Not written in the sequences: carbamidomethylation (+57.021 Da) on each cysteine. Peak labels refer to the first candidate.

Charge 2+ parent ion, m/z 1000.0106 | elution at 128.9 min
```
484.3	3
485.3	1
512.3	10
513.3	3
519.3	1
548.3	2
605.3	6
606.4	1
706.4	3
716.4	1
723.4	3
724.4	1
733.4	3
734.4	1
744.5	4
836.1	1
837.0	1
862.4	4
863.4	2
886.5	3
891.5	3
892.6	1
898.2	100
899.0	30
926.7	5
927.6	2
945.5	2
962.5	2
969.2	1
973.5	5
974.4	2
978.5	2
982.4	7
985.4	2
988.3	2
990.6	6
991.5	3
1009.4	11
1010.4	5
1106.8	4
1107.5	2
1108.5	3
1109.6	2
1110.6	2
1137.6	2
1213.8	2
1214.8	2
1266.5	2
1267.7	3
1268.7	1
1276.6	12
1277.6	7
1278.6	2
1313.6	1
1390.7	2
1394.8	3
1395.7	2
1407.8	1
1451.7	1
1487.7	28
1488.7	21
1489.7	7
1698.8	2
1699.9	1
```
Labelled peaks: {"y4": 548.3, "y5 +G": 605.3, "y6 +Q": 733.4, "y7 +E": 862.4, "y8 +F": 1009.4, "y9 +V": 1108.5, "y11 +PA": 1276.6, "y13 +PN": 1487.7, "y13²⁺": 744.5, "y16²⁺ +PPL": 898.2, "y17²⁺ +G": 926.7, "b5": 512.3, "b7 +PN": 723.4, "b9 +PA": 891.5, "b10 +V": 990.6, "b11 +F": 1137.6, "b13 +EQ": 1394.8, "b14 +G": 1451.7, "b7-NH3": 706.4, "b10-NH3": 973.5, "a5": 484.3, "b5 M+1": 513.3, "y5 M+1": 606.4, "b7 M+1": 724.4, "y6 M+1": 734.4, "y7 M+1": 863.4, "b9 M+1": 892.6, "b10-NH3 M+1": 974.4, "y8 M+1": 1010.4, "y11 M+1": 1277.6, "b13 M+1": 1395.7, "y13 M+1": 1488.7}
Sequence: FGPPLPNPAVFEQGPEFR 99%
Mods: none | Elemental formula: C95H135N23O25 | Calculated monoisotopic mass: 1997.9999 Da | Share of listed intensity explained: 73% | Measured neutral mass: 1998.007 Da

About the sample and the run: Sample species: Magallana gigas. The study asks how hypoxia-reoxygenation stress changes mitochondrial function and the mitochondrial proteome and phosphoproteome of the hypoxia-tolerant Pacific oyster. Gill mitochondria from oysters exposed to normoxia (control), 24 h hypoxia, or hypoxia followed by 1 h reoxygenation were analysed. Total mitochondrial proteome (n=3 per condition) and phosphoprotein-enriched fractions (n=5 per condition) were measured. Conditions of this sample: material: gill mitochondria; extract: phosphoprotein-enriched mitochondrial proteins. Digestion of the proteins employed trypsin. Ion dissociation was performed by CID. Expect fragment mass errors of up to 0.5 m/z.